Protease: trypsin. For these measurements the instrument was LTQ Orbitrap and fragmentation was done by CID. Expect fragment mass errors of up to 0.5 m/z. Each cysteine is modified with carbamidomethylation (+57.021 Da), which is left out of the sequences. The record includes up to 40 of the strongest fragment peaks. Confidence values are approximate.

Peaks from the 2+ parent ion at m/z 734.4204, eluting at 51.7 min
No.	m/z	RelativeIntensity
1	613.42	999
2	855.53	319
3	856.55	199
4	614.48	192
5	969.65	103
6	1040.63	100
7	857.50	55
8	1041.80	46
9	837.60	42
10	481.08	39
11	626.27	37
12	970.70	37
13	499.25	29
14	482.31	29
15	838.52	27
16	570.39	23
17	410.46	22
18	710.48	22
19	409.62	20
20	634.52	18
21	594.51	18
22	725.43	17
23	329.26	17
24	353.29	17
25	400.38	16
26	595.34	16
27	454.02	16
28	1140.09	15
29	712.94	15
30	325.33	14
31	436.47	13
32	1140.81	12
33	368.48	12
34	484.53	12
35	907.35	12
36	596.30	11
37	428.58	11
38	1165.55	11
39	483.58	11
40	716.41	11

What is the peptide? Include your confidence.
SLQVALKDPNVGAR (prob. 99%)

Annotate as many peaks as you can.
ion	m/z
y6	613.42
b8	855.53
y8	856.55
y6 isotope	614.48
y9	969.65
y10	1040.63
y8 isotope	857.50
y10 isotope	1041.80
b8-H2O	837.60
y9 isotope	970.70
y11++	570.39
b4-H2O	410.46
y7-H2O	710.48